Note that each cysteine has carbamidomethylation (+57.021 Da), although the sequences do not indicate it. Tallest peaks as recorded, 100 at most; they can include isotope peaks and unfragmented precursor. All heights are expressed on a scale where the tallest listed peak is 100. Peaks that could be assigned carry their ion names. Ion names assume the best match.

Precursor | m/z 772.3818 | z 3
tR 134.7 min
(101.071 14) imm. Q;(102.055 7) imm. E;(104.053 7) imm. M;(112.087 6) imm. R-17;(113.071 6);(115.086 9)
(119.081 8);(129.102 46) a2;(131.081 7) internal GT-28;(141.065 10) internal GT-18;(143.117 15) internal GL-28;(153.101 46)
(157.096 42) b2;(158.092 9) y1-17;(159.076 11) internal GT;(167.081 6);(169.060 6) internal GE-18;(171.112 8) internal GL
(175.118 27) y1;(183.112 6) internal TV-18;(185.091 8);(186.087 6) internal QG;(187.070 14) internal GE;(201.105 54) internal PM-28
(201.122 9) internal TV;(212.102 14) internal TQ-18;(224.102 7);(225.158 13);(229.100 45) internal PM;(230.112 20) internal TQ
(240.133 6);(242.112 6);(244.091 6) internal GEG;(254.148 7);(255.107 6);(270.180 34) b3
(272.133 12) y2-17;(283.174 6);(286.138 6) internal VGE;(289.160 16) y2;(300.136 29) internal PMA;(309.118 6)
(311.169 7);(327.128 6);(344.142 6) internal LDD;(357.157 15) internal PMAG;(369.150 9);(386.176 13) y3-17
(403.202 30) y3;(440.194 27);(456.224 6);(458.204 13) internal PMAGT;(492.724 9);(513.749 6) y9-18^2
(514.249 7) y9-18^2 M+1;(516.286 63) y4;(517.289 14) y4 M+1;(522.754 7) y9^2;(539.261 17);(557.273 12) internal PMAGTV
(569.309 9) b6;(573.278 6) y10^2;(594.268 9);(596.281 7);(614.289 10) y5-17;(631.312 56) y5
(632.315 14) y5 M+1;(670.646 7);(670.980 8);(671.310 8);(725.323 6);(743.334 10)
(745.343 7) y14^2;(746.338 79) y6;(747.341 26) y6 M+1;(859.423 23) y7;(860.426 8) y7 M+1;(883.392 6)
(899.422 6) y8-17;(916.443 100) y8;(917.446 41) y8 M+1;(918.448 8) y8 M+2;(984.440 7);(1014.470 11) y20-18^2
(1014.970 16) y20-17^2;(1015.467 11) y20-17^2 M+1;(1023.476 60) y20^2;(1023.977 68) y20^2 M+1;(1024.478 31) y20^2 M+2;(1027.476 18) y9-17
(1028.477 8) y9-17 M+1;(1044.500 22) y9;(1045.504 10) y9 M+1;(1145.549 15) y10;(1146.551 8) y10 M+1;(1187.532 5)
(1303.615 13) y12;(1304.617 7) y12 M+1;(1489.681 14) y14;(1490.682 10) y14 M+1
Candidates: {"GVIPMAGTVGEGTTQGLDDLNNR": "99%"}
Chemical formula: C95H159N29O36S
Intensity explained: 83%
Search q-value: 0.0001
Protein match: Fructose-bisphosphate aldolase (bma-aldo-1, A0A0H5S7G0)

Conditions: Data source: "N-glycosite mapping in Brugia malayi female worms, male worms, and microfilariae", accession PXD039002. Material from Brugia malayi was analysed. The study maps N-linked glycosylation sites across the proteome of the filarial parasite Brugia malayi at three host stages: adult female worms, adult male worms and microfilariae. Tryptic peptides were deglycosylated with PNGase F in 18O water, either without enrichment (total) or after Fbs1-GYR enrichment of N-glycopeptides. Each stage sample was a pooled lysate analysed in technical triplicate. Recorded for this sample: material: whole worms; time: adult male; treatment: PNGase F deglycosylation in 18O water; extract: total tryptic peptides (no enrichment). The peptides result from digestion with trypsin. Instrument of acquisition: Q Exactive.